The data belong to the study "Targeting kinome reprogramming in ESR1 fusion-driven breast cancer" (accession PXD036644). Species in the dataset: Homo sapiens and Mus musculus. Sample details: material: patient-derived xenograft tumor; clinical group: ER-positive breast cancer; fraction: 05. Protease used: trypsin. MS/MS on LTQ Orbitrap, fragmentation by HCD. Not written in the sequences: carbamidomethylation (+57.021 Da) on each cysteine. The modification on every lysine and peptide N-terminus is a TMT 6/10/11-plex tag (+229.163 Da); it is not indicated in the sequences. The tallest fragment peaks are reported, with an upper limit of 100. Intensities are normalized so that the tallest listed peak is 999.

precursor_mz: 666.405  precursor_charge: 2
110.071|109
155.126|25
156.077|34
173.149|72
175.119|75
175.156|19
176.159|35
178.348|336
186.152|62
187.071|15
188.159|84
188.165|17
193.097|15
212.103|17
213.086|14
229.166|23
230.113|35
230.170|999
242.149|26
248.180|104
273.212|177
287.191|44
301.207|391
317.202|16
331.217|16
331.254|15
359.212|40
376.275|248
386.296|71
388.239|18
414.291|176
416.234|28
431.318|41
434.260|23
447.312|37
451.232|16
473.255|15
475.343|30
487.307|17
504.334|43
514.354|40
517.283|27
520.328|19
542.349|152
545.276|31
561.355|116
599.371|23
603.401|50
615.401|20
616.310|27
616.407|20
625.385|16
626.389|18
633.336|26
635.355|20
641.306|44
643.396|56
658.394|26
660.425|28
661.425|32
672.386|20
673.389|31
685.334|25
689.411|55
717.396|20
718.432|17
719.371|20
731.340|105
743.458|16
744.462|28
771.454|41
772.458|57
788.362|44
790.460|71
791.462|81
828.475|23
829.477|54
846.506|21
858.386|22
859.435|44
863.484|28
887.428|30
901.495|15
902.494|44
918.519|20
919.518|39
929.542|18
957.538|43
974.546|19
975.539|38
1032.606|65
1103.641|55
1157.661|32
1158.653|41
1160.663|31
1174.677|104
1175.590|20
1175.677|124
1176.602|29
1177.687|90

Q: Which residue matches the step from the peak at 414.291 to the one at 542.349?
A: The peaks are 128.058 apart, matching glutamine (Q) with residue mass 128.059.

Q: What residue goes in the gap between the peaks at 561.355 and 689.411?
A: A difference of 128.056 is observed; it matches glutamine (Q), residue mass 128.059.

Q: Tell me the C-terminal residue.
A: Lysine, i.e. K.

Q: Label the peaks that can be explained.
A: y1 +K at 376.275; y2 +Q at 504.334; y3 +G at 561.355; y4 +Q at 689.411; y5 +T at 790.460; y6 +Q at 918.519; b1 +A at 301.207; b2 +L at 414.291; b3 +Q at 542.349; b4 +T at 643.396; b5 +Q at 771.454; b6 +G at 828.475; y2-17 at 487.307; y4-17 at 672.386; y6-17 at 901.495; b4-18 at 625.385; a1 at 273.212; a2 at 386.296; a3 at 514.354; a4 at 615.401; a5 at 743.458; cleaved tag at 230.170

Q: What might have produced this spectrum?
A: ALQTQGQK
Confidence: very high

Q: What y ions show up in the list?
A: y1, y2, y3, y4, y5 and y6.

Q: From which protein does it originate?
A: Ribonucleoprotein PTB-binding 1 (RAVER1, Q8IY67, Homo sapiens), residues 384 to 391.